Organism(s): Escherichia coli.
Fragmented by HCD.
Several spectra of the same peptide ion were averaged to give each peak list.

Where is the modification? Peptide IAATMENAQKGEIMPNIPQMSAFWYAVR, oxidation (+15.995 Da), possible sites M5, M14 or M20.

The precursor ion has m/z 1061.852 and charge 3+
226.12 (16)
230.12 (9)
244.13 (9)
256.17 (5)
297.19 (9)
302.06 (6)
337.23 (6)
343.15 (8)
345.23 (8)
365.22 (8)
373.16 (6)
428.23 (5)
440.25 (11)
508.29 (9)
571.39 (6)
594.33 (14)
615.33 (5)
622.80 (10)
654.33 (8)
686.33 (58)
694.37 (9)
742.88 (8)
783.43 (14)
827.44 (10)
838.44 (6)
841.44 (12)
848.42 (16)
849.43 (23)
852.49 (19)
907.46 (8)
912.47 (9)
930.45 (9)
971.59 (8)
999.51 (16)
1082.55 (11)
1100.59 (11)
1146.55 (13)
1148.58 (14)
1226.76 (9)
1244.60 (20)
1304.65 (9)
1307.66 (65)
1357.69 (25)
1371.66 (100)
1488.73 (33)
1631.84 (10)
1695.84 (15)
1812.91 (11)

The answer is M20, corresponding to IAATMENAQKGEIMPNIPQM[+15.9949]SAFWYAVR. Judged by y11(2+) at 686.33, y11 at 1371.66 and b14 at 1488.73, the fit is to M20 and not to M14. The assignment to M20 agrees with y11(2+) at 686.33, y11 at 1371.66 and b14 at 1488.73, while the assignment to M5 does not.

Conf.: near certain, 99%
Labelled peaks: 226.12 = internal PQ, 244.13 = internal AAT, 256.17 = b3, 343.15 = internal MPN, 345.23 = y3, 373.16 = internal PQM[+15.9949], 508.29 = y4, 622.80 = b12(2+), 654.33 = y11-64(2+), 686.33 = y11(2+), 694.37 = y5, 742.88 = y12(2+), 841.44 = y6, 848.42 = y14(2+), 930.45 = b9, 999.51 = y8, 1082.55 = y9-64, 1146.55 = y9, 1244.60 = b12, 1307.66 = y11-64, 1357.69 = b13, 1371.66 = y11, 1488.73 = b14, 1631.84 = y14-64, 1695.84 = y14, 1812.91 = b17